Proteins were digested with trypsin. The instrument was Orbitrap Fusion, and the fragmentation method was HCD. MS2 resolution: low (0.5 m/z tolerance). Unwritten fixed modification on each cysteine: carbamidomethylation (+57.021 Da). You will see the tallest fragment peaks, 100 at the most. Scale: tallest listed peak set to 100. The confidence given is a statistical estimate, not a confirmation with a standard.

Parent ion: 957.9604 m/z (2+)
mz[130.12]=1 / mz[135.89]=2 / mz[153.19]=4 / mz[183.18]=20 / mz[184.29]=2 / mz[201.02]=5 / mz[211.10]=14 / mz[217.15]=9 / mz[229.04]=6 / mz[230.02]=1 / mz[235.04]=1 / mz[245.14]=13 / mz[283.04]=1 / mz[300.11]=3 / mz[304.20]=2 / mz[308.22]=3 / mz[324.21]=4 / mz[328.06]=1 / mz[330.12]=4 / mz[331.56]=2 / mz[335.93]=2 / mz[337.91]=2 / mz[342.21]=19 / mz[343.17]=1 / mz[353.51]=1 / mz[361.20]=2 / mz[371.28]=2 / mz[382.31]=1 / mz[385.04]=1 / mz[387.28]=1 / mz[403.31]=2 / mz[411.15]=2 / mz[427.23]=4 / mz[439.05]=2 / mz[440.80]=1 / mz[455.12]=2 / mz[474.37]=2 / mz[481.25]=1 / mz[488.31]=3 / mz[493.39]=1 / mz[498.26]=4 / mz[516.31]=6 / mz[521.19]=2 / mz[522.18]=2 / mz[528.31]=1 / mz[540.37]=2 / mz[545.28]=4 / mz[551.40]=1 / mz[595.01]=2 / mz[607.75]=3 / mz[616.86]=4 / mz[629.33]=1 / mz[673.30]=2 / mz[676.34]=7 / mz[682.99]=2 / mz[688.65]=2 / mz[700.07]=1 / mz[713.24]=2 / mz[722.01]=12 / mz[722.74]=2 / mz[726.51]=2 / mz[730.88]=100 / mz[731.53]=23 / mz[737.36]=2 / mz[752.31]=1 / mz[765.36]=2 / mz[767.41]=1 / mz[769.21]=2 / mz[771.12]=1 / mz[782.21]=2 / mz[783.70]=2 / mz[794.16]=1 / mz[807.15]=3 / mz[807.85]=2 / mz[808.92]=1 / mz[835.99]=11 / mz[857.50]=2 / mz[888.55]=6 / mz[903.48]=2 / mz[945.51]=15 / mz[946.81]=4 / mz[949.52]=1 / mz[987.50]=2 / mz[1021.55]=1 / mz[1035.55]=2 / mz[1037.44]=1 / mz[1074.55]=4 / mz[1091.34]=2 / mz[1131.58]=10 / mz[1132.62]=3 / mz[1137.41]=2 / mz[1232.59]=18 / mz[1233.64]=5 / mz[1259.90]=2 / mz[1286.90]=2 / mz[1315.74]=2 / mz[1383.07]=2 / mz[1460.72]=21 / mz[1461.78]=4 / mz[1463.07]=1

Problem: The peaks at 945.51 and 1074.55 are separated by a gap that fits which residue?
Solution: The observed gap, 129.04, agrees with the residue mass of glutamate (E), 129.04.

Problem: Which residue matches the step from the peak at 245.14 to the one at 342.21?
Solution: The gap equals 97.07 and corresponds to proline (P), which has a residue mass of 97.05.

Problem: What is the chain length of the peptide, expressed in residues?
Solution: Peptide length = 18 residues.

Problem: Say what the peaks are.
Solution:
- 304.20: y2 +ER
- 403.31: y3 +V
- 474.37: y4 +A
- 545.28: y5 +A
- 676.34: y6 +M
- 888.55: y8 +PD
- 945.51: y9 +G
- 1074.55: y10 +E
- 1131.58: y11 +G
- 1232.59: y12 +T
- 616.86: y12^2+
- 1460.72: y14 +PM
- 730.88: y14^2+
- 835.99: y16^2+ +PI
- 245.14: b2 +MI
- 342.21: b3 +P
- 722.01: y14-18^2+
- 324.21: b3-18
- 217.15: a2
- 427.23: a4
- 1132.62: y11 iso1
- 1233.64: y12 iso1
- 1461.78: y14 iso1

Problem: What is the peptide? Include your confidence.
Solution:
1. MIPIPMTGEGPDMAAVER, very high, 99%

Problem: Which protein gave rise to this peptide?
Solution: Aminotransferase class I/II-fold pyridoxal phosphate-dependent enzyme (KEC54_03685, A0AAX3WJD6), residues 154 to 171 (other genes whose proteins hold it: 2).